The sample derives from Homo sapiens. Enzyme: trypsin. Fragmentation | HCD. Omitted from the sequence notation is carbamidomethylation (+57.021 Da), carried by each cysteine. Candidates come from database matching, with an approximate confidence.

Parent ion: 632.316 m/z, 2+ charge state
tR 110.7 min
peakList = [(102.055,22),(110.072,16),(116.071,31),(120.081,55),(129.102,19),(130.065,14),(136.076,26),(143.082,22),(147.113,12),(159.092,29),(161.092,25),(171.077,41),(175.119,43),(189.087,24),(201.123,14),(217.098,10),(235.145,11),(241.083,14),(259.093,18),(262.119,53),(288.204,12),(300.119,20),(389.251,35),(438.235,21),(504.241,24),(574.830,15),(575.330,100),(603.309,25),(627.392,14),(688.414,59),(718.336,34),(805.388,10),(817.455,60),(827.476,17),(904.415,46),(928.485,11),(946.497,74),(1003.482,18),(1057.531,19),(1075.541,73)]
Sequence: STQ[+0.9840]EEIWTLR
Certainty: 99%
Also possible: n/a
PTMs: deamidation on Q3
Monoisotopic mass: 1262.6143 Da
Bonds covered: 8 of 9
Protein: Periplakin (PPL, O60437)
Location: 915-924
Measured neutral mass: 1262.617 Da
Stretches of unproven order: S1-T2
Annotated peaks:
ion	m/z
imm. E	102.06
imm. W	159.09
a2	161.09
b2-H2O	171.08
y1	175.12
b2	189.09
internal Q[+0.9840]E-H2O	241.08
internal Q[+0.9840]E	259.09
y2	288.20
b3-H2O	300.12
y3	389.25
y4	575.33
y5	688.41
y6	817.46
y7-H2O	928.49
y7	946.50
y8-H2O	1057.53
y8	1075.54